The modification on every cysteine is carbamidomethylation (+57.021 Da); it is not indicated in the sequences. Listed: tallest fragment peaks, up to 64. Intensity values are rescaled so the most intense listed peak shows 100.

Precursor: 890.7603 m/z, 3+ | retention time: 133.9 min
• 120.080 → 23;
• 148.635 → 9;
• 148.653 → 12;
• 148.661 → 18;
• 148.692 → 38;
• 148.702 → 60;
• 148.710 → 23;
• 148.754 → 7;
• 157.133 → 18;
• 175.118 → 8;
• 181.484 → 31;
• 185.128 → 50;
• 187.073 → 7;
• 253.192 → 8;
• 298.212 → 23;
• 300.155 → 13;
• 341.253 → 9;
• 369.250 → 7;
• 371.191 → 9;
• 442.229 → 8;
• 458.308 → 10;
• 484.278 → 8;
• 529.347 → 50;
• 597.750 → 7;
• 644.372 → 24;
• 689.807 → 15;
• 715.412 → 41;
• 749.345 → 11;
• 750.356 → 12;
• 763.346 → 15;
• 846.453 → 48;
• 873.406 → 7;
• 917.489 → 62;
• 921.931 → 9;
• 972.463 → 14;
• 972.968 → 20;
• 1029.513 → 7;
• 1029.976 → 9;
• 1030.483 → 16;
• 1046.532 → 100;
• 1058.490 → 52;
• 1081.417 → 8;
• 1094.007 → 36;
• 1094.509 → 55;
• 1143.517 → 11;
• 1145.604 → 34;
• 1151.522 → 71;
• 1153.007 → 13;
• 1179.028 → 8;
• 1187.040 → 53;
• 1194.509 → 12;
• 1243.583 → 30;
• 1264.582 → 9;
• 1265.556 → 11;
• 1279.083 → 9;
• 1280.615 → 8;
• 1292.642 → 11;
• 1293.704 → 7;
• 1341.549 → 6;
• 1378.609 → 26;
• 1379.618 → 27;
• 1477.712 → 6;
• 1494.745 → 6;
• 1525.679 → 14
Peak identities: y(1) +R at 175.12, y(4) +GIL at 458.31, y(5) +A at 529.35, y(6) +D at 644.37, y(7) +A at 715.41, y(8) +M at 846.45, y(9) +A at 917.49, y(10) +E at 1046.53, y(11) +V at 1145.60, y(17)++ at 921.93, y(18)++ +T at 972.46, y(19)++ +D at 1029.98, y(20)++ +G at 1058.49, y(21)++ +A at 1094.01, y(22)++ +D at 1151.52, y(23)++ +A at 1187.04, y(24)++ +L at 1243.58, y(25)++ +A at 1279.08, b(2) +LA at 185.13, b(3) +L at 298.21, b(4) +A at 369.25, b(5) +D at 484.28, b(13) at 1264.58, b(14) +N at 1378.61, b(15) +F at 1525.68, y(10)-NH3 at 1029.51, a(2) at 157.13, a(4) at 341.25, internal-AD at 187.07, internal-LAD at 300.16, internal-ALAD at 371.19, imm. F at 120.08, y(18)++ isotope at 972.97, y(19)++ isotope at 1030.48, y(21)++ isotope at 1094.51, b(14) isotope at 1379.62
Match: LALADAGDTVEDANFVEAMADAGILR with a sodium ion in place of a proton (+21.982 Da) (unlocalised)
Conf.: fairly confident, 90%
Protein match: Leucine--tRNA ligase, cytoplasmic (LARS1, Q9P2J5) | Protein positions: 741-766 | Protein's organism: Homo sapiens | Precursor neutral mass: 2669.259 Da

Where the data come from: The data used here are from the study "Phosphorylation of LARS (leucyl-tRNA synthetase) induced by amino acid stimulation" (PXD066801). The sample material stems from Homo sapiens. Sample conditions: strain: HEK293T; material: cells; genotype: overexpression of FLAG-tagged LARS; extract: anti-FLAG affinity purification, in-gel digest of LARS band. The proteins were cleaved with trypsin. Instrument | Orbitrap Eclipse.